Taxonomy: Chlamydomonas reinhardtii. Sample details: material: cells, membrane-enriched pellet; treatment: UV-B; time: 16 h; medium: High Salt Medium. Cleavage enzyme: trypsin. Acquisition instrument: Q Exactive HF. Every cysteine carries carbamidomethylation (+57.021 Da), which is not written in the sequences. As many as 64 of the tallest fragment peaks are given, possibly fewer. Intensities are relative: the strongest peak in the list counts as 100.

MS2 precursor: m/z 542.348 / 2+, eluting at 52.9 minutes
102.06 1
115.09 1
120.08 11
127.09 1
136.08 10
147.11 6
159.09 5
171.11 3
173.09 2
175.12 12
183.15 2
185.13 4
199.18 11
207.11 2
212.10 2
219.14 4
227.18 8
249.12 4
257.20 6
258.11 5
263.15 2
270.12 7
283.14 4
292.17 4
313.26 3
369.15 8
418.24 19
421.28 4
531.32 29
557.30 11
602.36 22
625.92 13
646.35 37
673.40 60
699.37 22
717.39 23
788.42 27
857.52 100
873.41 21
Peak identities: 175.12 [y1], 185.13 [int(IA)], 199.18 [a2], 227.18 [b2], 602.36 [y6], 673.40 [y7], 857.52 [y9]
Top hit: LIALAGALVSR
Estimated confidence: very likely, 90%
Modifications: none
Calculated monoisotopic mass: 1082.6812 Da
Backbone bonds with an ion: 4 of 10
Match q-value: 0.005
Protein: Importin N-terminal domain-containing protein (CHLRE_02g078885v5, A0A2K3E0E2)
Taxon: Chlamydomonas reinhardtii
Stretches of unproven order: A3-L4, G6-S10